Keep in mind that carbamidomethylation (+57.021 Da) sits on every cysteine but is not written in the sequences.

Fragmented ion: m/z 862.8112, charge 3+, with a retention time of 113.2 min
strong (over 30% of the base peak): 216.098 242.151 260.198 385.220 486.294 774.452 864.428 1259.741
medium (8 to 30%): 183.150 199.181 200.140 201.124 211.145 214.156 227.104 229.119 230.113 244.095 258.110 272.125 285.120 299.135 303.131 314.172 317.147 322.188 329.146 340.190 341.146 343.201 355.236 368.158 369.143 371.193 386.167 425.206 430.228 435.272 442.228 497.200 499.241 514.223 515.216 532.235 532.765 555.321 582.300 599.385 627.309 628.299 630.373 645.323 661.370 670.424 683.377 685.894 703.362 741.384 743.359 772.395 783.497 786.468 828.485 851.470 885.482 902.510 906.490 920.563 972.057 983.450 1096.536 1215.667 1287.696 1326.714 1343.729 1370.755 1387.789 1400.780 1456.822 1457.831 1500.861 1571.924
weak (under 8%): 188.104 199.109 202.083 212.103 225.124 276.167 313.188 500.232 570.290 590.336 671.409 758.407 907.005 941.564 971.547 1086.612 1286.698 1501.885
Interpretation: TNSTQLLQEALQPELHLAIPEIK
Probability correct: 0.99
Mods: none; Molecular formula: C115H192N30O37; Monoisotopic mass: 2585.4065 Da; Share of listed intensity explained: 64%; Cleavages seen: 15 of 22; Observed mass: 2585.412 Da; Order taken from the database: T1-N2, T4-Q5, Q8-E9, P13-L15, P20-E21, I22-K23
Peak annotations:
  260.20 y2
  486.29 y4
  599.39 y5
  670.42 y6
  783.50 y7
  920.56 y8
  1259.74 y11
  630.37 y11²⁺
  1387.79 y12
  1500.86 y13
  1571.92 y14
  786.47 y14²⁺
  971.55 y17²⁺
  216.10 b2
  303.13 b3
  532.24 b5
  645.32 b6
  758.41 b7
  1370.76 y12-NH3
  685.89 y12-NH3²⁺
  906.49 y16-NH3²⁺
  285.12 b3-H2O
  386.17 b4-H2O
  514.22 b5-H2O
  515.22 b5-NH3
  627.31 b6-H2O
  628.30 b6-NH3
  741.38 b7-NH3
  188.10 a2
  183.15 internal IP-CO
  199.11 internal PE-CO
  202.08 internal NS
  211.15 internal IP
  212.10 internal TQ-H2O
  214.16 internal QL-CO
  227.10 internal PE
  230.11 internal TQ
  242.15 internal QL
  258.11 internal QE
  299.14 internal STQ-H2O
  313.19 internal ALQ
  314.17 internal EAL
  317.15 internal STQ
  322.19 internal HLA
  329.15 internal QEA
  340.19 internal PEL
  343.20 internal TQL
  355.24 internal QLL
  371.19 internal LQE
  430.23 internal STQL
  435.27 internal LHLA
  442.23 internal LQEA
  590.34 internal PELHL
  661.37 internal PELHLA
  972.06 y17²⁺+i

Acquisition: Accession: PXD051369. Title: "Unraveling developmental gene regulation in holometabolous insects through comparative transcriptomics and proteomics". The sample was taken from Bombyx mori. Conditions of this sample: material: whole animal; time: egg, freshly laid (white); stage: egg. Enzymatic digestion was performed using trypsin. The peptide ions were fragmented by HCD; the mass spectrometer was Orbitrap Exploris 480.